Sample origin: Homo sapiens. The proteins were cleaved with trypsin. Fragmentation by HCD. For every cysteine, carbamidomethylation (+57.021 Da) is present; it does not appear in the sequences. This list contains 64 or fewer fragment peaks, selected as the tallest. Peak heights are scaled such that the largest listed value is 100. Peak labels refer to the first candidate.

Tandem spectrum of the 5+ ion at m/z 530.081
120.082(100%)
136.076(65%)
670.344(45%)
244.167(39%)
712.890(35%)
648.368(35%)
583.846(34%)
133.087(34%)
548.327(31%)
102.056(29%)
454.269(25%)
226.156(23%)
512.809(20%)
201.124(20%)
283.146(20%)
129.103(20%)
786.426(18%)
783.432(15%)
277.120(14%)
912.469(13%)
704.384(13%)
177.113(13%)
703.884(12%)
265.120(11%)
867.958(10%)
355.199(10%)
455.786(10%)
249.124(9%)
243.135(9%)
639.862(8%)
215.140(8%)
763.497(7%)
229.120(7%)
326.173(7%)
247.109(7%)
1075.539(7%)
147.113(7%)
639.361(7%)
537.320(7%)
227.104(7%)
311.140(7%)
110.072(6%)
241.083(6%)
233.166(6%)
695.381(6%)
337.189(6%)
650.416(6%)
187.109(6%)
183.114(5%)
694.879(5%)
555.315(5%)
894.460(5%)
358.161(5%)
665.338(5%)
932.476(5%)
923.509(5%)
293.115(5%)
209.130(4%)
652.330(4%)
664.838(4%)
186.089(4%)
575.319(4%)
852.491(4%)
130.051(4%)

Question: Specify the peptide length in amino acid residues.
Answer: 22 residues.

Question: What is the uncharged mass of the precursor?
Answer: 2645.369 Da, i.e. (m/z − 1.00728) × 5.

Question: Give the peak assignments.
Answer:
147.113  y1
244.167  y2
650.416  y5
763.497  y6
455.786  y7(2+)
512.809  y8(2+)
548.327  y9(2+)
583.846  y10(2+)
648.368  y11(2+)
712.890  y12(2+)
786.426  y13(2+)
867.958  y14(2+)
932.476  y15(2+)
226.156  b2
355.199  b3
454.269  b4
555.315  b5
670.344  b6
783.432  b7
912.469  b8
1075.539  b9
129.103  y1-H2O
639.361  y11-H2O(2+)
703.884  y12-H2O(2+)
209.130  b2-NH3
337.189  b3-H2O
652.330  b6-H2O
894.460  b8-H2O
183.114  internal VT-H2O
186.089  internal AN
201.124  internal VT
215.140  internal LE-CO
227.104  internal PE
229.120  internal EV
243.135  internal LE
249.124  internal FE-CO
265.120  internal EY-CO
277.120  internal FE
283.146  internal YF-CO
293.115  internal EY
311.140  internal YF
326.173  internal PEV
358.161  internal DLE
102.056  immonium E
110.072  immonium H
120.082  immonium F
136.076  immonium Y
639.862  y11-H2O(2+) M+1
704.384  y12-H2O(2+) M+1

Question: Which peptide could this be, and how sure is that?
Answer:
* KPEVTDLEYFEEAANFLLRHPK [0.99]

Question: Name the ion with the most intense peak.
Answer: Identity of m/z 120.082: immonium F - the immonium ion of phenylalanine.

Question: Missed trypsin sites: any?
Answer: The peptide has 1, after R19.